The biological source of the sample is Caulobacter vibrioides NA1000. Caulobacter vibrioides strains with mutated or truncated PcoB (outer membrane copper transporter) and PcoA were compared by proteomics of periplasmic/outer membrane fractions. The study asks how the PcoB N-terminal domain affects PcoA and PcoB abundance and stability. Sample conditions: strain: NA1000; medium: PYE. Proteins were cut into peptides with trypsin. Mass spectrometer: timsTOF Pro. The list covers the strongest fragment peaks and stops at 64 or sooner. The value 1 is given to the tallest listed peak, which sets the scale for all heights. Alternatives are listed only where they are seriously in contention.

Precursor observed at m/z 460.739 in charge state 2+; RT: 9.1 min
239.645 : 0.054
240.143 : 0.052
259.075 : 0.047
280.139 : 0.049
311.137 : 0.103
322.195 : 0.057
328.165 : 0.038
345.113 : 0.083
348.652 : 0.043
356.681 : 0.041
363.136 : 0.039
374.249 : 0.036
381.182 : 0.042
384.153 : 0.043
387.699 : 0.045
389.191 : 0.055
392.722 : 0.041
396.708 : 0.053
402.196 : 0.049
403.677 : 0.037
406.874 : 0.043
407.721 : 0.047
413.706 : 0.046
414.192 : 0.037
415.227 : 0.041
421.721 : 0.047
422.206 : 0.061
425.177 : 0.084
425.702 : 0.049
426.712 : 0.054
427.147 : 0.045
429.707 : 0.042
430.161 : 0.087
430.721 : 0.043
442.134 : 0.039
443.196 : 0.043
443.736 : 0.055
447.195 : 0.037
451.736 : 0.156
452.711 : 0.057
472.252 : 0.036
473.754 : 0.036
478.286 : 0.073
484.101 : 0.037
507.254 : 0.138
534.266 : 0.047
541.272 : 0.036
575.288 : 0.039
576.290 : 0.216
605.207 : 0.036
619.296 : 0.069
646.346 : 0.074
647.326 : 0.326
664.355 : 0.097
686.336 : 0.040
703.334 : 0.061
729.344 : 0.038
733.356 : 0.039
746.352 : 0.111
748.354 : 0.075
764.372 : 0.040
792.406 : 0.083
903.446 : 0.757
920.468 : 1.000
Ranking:
#1 QQADFRR (prob. 0.95)
Modified residues: none | Share of listed intensity explained: 45% | Bonds covered: 5 of 6 | Protein match: Outer membrane protein (CCNA_00201, A0A0H3C5D4) | Species: Caulobacter vibrioides | Order not fixed by the main ion series: F5-R6
Ion assignments: 311.137 [b_3-NH3]; 328.165 [b_3]; 387.699 [y_6-H2O^2]; 396.708 [y_6^2]; 425.177 [b_4-H2O]; 443.196 [b_4]; 451.736 [prec-H2O^2]; 478.286 [y_3]; 576.290 [y_4-NH3]; 646.346 [y_5-H2O]; 647.326 [y_5-NH3]; 664.355 [y_5]; 729.344 [b_6-NH3]; 746.352 [b_6]; 792.406 [y_6]; 920.468 [prec]